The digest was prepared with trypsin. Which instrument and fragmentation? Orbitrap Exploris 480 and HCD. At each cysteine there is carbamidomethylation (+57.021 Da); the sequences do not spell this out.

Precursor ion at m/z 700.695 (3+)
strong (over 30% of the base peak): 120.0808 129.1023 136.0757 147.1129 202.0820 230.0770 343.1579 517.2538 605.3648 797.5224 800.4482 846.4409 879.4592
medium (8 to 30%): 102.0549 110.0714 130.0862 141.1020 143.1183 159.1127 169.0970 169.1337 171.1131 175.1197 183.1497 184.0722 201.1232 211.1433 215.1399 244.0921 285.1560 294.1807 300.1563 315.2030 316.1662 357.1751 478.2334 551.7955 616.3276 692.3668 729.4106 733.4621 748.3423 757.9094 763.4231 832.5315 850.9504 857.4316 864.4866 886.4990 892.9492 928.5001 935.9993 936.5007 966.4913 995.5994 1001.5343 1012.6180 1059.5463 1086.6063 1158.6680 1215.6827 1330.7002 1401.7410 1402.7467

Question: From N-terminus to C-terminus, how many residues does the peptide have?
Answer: Residues: 19.

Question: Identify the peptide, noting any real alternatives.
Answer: NDLGGELAN[+0.9840]GYYVKPTIFK (99%)

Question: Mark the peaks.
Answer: 102.0549 (immonium E), 120.0808 (immonium F), 129.1023 (y1-18), 130.0862 (y1-17), 136.0757 (immonium Y), 143.1183 (internal-LG-28), 147.1129 (y1), 171.1131 (internal-LG), 202.0820 (a2), 215.1399 (internal-TI), 230.0770 (b2), 244.0921 (internal-GGE), 294.1807 (y2), 300.1563 (internal-GEL), 343.1579 (b3), 357.1751 (internal-LGGE), 605.3648 (y5), 692.3668 (y12-18^2+), 733.4621 (y6), 757.9094 (y13^2+), 832.5315 (y7), 850.9504 (y15^2+), 879.4592 (y16^2+), 935.9993 (y17^2+), 936.5007 (y17^2+ 13C), 995.5994 (y8), 1158.6680 (y9), 1215.6827 (y10), 1330.7002 (y11), 1401.7410 (y12), 1402.7467 (y12 13C)